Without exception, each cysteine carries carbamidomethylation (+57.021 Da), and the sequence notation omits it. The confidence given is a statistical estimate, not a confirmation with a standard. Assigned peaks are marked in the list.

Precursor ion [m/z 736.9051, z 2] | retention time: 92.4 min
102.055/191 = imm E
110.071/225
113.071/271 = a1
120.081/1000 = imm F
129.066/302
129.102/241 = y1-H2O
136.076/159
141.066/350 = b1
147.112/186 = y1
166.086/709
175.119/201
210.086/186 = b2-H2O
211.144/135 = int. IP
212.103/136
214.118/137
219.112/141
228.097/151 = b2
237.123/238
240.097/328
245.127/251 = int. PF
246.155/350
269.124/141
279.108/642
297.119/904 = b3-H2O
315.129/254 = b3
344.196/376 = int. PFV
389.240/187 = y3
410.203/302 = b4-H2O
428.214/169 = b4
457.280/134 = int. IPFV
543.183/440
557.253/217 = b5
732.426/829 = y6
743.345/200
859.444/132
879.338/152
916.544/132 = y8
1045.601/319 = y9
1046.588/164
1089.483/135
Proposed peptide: [Carbamyl]-PSSIEAIPFVIEK
Confidence: almost certain, 99%
PTMs: carbamylation on the N-terminus; Chemical formula: C68H109N15O21; Error: +2.3 ppm; Explained intensity: 58%; Cleavages seen: 8 of 12; Source protein: 2-hydroxyacyl-CoA lyase 1 (HACL1, Q9UJ83); Location: 141-153; Stretches of unproven order: A6-I7, P8-V10, I11-E12

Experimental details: Taxonomy: Homo sapiens. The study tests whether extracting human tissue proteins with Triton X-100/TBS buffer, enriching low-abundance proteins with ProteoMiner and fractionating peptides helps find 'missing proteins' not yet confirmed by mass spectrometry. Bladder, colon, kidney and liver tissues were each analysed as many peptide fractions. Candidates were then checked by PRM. The sample: material: liver tissue; method: LC-MS/MS, Q Exactive HF. Proteolysis: trypsin. Fragmentation | HCD.